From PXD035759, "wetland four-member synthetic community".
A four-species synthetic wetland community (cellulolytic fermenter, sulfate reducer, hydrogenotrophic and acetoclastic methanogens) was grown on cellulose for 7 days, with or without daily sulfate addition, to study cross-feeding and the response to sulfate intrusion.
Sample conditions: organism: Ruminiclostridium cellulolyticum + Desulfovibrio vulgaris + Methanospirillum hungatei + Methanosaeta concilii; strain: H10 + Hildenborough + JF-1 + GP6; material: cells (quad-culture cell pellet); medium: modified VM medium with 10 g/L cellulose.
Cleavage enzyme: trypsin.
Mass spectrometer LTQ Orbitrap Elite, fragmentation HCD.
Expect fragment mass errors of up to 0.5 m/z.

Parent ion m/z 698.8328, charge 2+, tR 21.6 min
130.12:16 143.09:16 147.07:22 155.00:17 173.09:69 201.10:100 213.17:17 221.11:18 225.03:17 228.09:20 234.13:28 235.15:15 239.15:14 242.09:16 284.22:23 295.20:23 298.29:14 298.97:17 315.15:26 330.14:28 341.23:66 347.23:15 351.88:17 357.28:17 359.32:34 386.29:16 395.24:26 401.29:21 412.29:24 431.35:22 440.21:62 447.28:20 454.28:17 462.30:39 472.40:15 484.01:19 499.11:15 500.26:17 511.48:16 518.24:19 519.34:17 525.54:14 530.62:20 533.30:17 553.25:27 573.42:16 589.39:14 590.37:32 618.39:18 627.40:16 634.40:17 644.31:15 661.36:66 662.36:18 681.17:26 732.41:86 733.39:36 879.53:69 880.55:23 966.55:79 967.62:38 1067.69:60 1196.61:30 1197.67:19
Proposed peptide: AQ(deam)ETSFAAQDISK (confidence 98%)
Modifications: deamidation on Q2 | Molecular formula: C59H93N15O24 | Mass error: -0.5 ppm | Matched intensity: 57% | Bonds covered: 11 of 12 | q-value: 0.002 | Protein: Methyl-accepting chemotaxis sensory transducer (Ccel_0287, B8I594) | Residues: 327-339 | Protein's organism: Ruminiclostridium cellulolyticum
What each peak is: y1-NH3 at 130.12, y1 at 147.07, a2 at 173.09, b2 at 201.10, y2 at 234.13, b3 at 330.14, y3 at 347.23, b4 or y8-H2O 2+ at 431.35, y8 2+ at 440.21, y4 at 462.30, y9 2+ at 484.01, b5-H2O at 500.26, b5 at 518.24, y5 at 590.37, y6 at 661.36, y6 isotope at 662.36, y7 at 732.41, y7 isotope at 733.39, y8 at 879.53, y8 isotope at 880.55, y9 at 966.55, y9 isotope at 967.62, y10 at 1067.69, y11 at 1196.61, y11 isotope at 1197.67